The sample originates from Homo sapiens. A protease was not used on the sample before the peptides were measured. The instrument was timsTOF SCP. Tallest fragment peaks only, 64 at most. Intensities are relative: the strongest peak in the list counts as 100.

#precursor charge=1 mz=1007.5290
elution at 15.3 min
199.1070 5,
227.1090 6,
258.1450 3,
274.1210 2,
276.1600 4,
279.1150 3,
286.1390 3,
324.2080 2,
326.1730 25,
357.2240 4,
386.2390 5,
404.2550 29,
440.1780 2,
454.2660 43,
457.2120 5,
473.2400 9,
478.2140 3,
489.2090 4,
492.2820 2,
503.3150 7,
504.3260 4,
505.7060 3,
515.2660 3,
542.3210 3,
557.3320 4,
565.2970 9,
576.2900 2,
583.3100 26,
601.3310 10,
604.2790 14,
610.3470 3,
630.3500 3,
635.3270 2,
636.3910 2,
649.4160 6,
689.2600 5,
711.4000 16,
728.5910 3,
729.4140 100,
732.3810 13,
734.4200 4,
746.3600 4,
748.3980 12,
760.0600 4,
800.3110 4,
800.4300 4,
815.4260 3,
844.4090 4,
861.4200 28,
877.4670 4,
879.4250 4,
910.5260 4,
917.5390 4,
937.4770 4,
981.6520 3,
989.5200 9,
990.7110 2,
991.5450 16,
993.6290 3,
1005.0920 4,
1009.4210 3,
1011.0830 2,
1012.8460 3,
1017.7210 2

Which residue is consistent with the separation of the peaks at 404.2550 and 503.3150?
The spacing comes out at 99.0600. That corresponds to valine (V), residue mass 99.0684.

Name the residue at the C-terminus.
K, that is, lysine.

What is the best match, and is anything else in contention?
MFPEVKEK (secure, 99%)

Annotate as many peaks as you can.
{"276.1600": "y2 +EK", "404.2550": "y3 +K", "503.3150": "y4 +V", "729.4140": "y6 +PE", "279.1150": "b2 +MF", "604.2790": "b5 +PEV", "732.3810": "b6 +K", "861.4200": "b7 +E", "258.1450": "y2-H2O", "386.2390": "y3-H2O", "711.4000": "y6-H2O", "844.4090": "b7-NH3", "576.2900": "a5", "989.5200": "precursor-H2O", "326.1730": "internal PEV", "454.2660": "internal PEVK", "473.2400": "internal FPEV", "583.3100": "internal PEVKE", "504.3260": "y4 isotope"}

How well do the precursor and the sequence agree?
The calculated m/z equals 1007.5230; accordingly, the error equals +5.9 ppm.

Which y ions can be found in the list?
y2, y3, y4 and y6.

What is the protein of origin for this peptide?
Glutamate decarboxylase 2 (GAD2, Q05329), residues 258 to 265.

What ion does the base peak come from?
It is y6 at m/z 729.4140: the last 6 residues (PEVKEK), charge 1+.